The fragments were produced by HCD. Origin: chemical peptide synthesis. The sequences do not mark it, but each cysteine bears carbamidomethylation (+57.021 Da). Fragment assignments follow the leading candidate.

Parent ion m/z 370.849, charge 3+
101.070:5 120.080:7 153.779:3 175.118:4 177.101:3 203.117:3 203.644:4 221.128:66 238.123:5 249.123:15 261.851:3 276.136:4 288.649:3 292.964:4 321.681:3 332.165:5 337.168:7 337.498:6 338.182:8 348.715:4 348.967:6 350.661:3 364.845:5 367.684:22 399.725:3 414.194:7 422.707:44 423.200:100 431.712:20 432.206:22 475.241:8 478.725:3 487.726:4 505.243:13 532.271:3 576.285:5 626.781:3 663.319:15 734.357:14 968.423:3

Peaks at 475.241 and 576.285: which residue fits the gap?
The gap is 101.044, which matches threonine (T), residue mass 101.048.

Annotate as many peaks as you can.
101.07 -> Imm-Q, 120.08 -> Imm-F, 175.12 -> y1, 221.13 -> a2, 238.12 -> y3++, 249.12 -> b2, 276.14 -> int(FQ), 288.65 -> y4++, 332.17 -> y5++, 337.17 -> y8+++, 338.18 -> y2, 364.85 -> precursor-H2O+++, 367.68 -> y6++, 422.71 -> y7-H2O++, 423.20 -> y7-NH3++, 431.71 -> y7++, 475.24 -> y3, 505.24 -> y8++, 576.29 -> y4, 663.32 -> y5, 734.36 -> y6

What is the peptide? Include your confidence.
#1 TFQASTHYR (near certain, 99%)